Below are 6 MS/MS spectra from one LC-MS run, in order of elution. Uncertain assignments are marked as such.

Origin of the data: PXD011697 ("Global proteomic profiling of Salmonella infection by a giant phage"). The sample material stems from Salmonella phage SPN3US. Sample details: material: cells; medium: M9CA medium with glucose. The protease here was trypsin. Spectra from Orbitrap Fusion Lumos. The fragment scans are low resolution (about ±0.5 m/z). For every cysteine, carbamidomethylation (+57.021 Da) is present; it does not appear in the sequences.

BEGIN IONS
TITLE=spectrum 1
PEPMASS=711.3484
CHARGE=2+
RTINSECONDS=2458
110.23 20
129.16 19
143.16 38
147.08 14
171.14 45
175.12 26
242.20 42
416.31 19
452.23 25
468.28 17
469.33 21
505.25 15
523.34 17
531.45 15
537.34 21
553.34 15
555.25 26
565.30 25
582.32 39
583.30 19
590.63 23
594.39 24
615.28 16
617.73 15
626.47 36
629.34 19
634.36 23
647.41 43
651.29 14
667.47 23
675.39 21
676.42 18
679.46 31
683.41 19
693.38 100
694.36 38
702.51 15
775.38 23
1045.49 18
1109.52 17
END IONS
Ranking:
1. AVAAGM[Dioxidation]NPM[Oxidation]DLKR (prob. 0.90)
Theoretical neutral mass: 1420.6803 Da; Observed mass: 1420.682 Da
Peak annotations:
m/z 143.16: a2
m/z 171.14: b2
m/z 175.12: y1
m/z 242.20: b3
m/z 416.31: y3
m/z 505.25: a6
m/z 531.45: y4
m/z 555.25: y9^2
m/z 626.47: y11^2
m/z 629.34: b7-H2O
m/z 647.41: b7
m/z 702.51: prec-H2O^2
m/z 775.38: y6
m/z 1109.52: y9

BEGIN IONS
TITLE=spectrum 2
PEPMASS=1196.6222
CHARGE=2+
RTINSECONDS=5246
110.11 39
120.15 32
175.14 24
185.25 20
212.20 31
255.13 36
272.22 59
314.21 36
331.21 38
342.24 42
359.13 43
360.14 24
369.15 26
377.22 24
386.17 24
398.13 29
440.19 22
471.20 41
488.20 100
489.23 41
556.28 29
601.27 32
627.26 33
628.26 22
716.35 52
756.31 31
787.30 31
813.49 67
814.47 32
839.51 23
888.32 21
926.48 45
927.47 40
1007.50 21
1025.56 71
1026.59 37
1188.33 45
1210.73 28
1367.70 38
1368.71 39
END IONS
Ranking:
1. [Delta:H(2)C(2)]-QGFELDATHGTAIVLGEAGINPR (prob. 0.90)
Theoretical neutral mass: 2391.2183 Da; Observed mass: 2391.230 Da
Peak annotations:
m/z 110.11: Imm-H
m/z 120.15: Imm-F
m/z 175.14: y1
m/z 212.20: b2
m/z 255.13: y2-NH3
m/z 272.22: y2
m/z 331.21: a3
m/z 359.13: b3
m/z 369.15: y3-NH3
m/z 386.17: y3
m/z 471.20: b4-NH3
m/z 488.20: b4
m/z 489.23: b4 13C
m/z 556.28: y5
m/z 601.27: b5
m/z 627.26: y6
m/z 716.35: b6
m/z 756.31: y7
m/z 787.30: b7
m/z 813.49: y8
m/z 814.47: y8 13C
m/z 888.32: b8
m/z 926.48: y9
m/z 1007.50: y10-H2O or b9-H2O
m/z 1025.56: y10
m/z 1026.59: y10 13C
m/z 1367.70: y14
m/z 1368.71: y14 13C

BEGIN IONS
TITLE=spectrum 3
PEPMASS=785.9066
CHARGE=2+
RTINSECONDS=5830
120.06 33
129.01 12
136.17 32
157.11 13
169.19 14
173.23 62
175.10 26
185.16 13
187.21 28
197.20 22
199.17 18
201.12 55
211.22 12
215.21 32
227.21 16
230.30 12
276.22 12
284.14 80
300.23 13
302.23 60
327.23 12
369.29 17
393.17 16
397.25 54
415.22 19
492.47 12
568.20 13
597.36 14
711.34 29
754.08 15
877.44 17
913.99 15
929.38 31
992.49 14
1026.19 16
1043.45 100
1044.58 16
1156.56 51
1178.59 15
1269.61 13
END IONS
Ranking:
1. SLTLINW[Dioxidation]NGFFAR (prob. 0.90)
Theoretical neutral mass: 1569.7940 Da; Observed mass: 1569.799 Da
Peak annotations:
m/z 120.06: Imm-F
m/z 157.11: y1-H2O
m/z 173.23: a2
m/z 175.10: y1
m/z 201.12: b2
m/z 284.14: b3-H2O
m/z 302.23: b3
m/z 393.17: y3
m/z 397.25: b4-H2O
m/z 415.22: b4
m/z 597.36: y5
m/z 711.34: y6
m/z 929.38: y7
m/z 1043.45: y8
m/z 1044.58: y8 13C
m/z 1156.56: y9
m/z 1178.59: b10
m/z 1269.61: y10

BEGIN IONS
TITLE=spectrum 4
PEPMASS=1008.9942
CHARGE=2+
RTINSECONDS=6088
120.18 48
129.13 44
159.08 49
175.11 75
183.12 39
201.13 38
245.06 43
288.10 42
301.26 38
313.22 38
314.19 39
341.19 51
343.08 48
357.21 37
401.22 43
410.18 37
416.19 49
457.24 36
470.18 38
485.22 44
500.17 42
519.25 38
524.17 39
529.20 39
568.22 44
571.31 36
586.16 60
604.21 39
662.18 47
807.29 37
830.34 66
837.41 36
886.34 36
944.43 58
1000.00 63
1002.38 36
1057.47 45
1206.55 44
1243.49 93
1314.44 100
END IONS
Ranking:
1. TSN[Deamidated]GWGVAGELNWQDLLR (prob. 0.85)
Theoretical neutral mass: 2015.9701 Da; Observed mass: 2015.974 Da
Peak annotations:
m/z 159.08: Imm-W
m/z 175.11: y1
m/z 288.10: y2
m/z 343.08: b4-H2O
m/z 401.22: y3
m/z 529.20: b5-H2O
m/z 586.16: b6-H2O
m/z 604.21: b6
m/z 830.34: y6
m/z 944.43: y7
m/z 1000.00: prec-H2O^2
m/z 1057.47: y8
m/z 1243.49: y10
m/z 1314.44: y11

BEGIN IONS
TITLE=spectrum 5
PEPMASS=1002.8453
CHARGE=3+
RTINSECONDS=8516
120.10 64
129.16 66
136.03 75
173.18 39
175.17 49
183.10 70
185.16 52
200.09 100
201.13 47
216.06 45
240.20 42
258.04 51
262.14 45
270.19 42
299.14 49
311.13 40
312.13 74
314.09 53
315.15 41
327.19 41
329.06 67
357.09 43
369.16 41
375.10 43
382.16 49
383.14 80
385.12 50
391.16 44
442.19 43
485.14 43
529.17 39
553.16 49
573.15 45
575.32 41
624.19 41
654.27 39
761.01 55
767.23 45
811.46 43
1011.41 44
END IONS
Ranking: unassigned
Observed mass: 3005.514 Da

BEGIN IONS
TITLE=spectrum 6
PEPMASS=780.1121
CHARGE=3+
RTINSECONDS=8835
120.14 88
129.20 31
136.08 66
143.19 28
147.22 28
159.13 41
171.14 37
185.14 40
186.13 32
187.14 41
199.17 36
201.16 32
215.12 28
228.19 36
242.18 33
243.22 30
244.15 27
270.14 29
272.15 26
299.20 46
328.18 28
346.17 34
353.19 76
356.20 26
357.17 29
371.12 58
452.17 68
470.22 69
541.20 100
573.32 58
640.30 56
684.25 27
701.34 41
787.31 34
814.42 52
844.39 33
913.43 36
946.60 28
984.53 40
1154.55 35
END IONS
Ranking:
1. [Delta:H(2)C(2)]-AGDTVAVFGLGGIGLAVIQGAVQAK (prob. 0.90)
Theoretical neutral mass: 2337.3056 Da; Observed mass: 2337.314 Da
Peak annotations:
m/z 120.14: Imm-F
m/z 147.22: y1
m/z 242.18: a3
m/z 270.14: b3
m/z 328.18: y3-H2O
m/z 346.17: y3
m/z 371.12: b4
m/z 452.17: b5-H2O
m/z 470.22: b5
m/z 541.20: b6
m/z 573.32: y6
m/z 640.30: b7
m/z 684.25: y7-NH3
m/z 701.34: y7
m/z 787.31: b8
m/z 814.42: y8
m/z 844.39: b9
m/z 913.43: y9
m/z 984.53: y10
m/z 1154.55: y12